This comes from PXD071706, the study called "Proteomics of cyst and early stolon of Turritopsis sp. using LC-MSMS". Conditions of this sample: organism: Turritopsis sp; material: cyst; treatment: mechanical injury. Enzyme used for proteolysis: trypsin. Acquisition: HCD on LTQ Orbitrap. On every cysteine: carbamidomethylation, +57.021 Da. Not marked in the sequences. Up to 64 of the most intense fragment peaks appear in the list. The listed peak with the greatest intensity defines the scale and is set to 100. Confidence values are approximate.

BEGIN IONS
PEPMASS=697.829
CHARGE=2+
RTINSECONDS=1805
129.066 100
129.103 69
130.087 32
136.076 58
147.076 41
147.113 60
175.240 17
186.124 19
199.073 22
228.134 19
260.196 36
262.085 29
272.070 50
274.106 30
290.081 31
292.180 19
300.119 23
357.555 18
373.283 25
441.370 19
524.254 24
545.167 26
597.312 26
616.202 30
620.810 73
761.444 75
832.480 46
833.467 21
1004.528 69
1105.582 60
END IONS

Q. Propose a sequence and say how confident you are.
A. ECTGDASETAILK, 0.99

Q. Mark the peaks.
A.
129.103: y1-H2O
130.087: y1-NH3
147.113: y1
260.196: y2
262.085: a2
272.070: b2-H2O
274.106: int. TGD
290.081: b2
373.283: y3
545.167: b5-H2O
616.202: b6-H2O
761.444: y7
832.480: y8
1004.528: y10
1105.582: y11

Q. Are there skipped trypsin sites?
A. Missed cleavages: none.

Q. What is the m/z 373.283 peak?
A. m/z 373.283 is assigned as y3, that is, the last 3 residues (ILK), charge 1+.